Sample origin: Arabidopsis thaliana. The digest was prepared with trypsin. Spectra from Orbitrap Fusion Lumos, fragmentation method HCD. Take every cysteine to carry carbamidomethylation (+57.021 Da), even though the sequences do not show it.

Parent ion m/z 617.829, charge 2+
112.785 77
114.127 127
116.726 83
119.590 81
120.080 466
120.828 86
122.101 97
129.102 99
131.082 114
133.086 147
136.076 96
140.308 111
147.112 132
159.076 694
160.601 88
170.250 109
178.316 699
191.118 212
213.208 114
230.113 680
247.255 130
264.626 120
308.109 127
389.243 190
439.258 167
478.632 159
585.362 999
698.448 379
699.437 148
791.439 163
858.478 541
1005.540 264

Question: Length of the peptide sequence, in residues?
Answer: 11 residues long.

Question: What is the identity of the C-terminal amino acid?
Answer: It is lysine (K).

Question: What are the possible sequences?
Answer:
1) TGAFCIPVLEK, near certain

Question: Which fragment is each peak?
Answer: 585.362 is y5 | 159.076 is b2 | 230.113 is b3 | 858.478 is y7 | 120.080 is imm F | 698.448 is y6 | 1005.540 is y8 | 389.243 is y3 | 439.258 is internal PVLE | 147.112 is y1 | 308.109 is internal FC | 131.082 is a2 | 129.102 is y1-H2O